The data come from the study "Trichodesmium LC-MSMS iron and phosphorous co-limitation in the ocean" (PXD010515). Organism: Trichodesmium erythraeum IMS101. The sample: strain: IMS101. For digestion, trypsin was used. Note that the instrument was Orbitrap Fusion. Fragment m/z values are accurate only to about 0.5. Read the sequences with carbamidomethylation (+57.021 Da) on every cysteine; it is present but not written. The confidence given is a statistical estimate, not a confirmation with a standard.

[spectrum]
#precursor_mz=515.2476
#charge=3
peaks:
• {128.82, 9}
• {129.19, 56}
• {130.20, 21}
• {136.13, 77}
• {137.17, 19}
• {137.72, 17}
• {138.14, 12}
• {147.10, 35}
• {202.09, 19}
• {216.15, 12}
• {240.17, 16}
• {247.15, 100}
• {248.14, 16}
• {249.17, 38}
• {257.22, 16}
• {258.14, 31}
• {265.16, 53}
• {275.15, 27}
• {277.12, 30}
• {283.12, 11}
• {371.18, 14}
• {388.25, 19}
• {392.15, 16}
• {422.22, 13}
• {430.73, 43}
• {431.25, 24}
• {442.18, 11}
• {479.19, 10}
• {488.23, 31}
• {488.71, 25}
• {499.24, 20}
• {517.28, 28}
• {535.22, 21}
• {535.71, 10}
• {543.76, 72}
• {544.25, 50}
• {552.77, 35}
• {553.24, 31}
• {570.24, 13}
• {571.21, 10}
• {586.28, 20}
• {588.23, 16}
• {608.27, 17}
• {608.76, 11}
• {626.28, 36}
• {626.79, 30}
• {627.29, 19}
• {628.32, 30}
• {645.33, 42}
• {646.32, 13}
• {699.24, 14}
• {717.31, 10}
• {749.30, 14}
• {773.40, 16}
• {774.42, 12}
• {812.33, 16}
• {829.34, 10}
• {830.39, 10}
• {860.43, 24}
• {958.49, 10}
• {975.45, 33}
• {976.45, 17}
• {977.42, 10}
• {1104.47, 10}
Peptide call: EYFEDSKQELQK
ID confidence: 0.99
PTMs: none | Chemical formula: C68H102N16O25 | Calculated monoisotopic mass: 1542.7202 Da | Error: +0.5 ppm | Intensity explained: 40% | Cleavages seen: 10 of 11 | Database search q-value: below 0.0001 | Source protein: Aldehyde decarbonylase (Tery_2280, Q112R8) | Location: 177-188 | Species: Trichodesmium erythraeum | Neutral mass: 1542.721 Da
Assignments: 136.13: imm. Y | 147.10: y1 | 265.16: a2 | 275.15: y2 | 371.18: y3-NH3 | 388.25: y3 | 430.73: y7^2 | 488.23: y8^2 | 499.24: y4-H2O | 517.28: y4 | 552.77: y9^2 | 626.28: y10^2 | 628.32: y5-NH3 | 645.33: y5 | 646.32: y5 M+1 | 773.40: y6 | 860.43: y7 | 958.49: y8-NH3 | 975.45: y8 | 976.45: y8 M+1 | 1104.47: y9